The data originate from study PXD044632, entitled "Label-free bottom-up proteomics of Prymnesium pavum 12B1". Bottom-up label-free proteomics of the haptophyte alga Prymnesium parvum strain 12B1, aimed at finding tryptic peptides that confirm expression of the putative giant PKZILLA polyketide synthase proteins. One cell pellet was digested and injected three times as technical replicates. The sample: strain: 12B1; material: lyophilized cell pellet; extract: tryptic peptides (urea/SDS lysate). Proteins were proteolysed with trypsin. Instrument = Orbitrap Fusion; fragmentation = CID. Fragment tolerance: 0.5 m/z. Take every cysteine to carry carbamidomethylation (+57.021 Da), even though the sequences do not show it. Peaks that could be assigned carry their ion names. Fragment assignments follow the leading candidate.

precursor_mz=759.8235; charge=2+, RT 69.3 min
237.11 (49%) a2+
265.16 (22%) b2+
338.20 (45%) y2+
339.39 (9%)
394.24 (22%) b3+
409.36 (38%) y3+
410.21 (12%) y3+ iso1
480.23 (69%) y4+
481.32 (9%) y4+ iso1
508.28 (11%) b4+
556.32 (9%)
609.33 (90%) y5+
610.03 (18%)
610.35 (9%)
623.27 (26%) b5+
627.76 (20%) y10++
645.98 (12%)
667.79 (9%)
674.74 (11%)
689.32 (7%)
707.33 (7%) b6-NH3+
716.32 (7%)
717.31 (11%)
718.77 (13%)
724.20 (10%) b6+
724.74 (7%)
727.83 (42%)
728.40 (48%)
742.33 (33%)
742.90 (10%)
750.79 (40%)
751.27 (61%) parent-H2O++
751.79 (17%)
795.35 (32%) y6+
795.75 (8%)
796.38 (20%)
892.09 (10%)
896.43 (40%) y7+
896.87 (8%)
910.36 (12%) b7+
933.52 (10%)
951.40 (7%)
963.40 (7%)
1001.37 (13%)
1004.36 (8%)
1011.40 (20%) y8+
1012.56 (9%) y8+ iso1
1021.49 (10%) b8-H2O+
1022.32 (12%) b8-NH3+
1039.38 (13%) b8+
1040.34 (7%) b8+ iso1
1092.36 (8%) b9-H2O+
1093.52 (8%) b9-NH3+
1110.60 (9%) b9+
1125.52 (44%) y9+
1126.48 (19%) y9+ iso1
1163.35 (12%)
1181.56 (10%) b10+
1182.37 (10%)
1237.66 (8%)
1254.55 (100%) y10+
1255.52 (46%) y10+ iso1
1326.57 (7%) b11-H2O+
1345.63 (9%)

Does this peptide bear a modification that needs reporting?
None.

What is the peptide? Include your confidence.
TYENDTWEAAYR (confidence 99%)

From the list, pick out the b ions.
b2, b3, b4, b5, b6, b7, b8, b9 and b10.

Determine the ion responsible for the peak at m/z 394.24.
m/z 394.24 is identified as b3+, representing the first 3 residues (TYE), charge 1+.

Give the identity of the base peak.
At m/z 1254.55: y10+, corresponding to the last 10 residues (ENDTWEAAYR), charge 1+.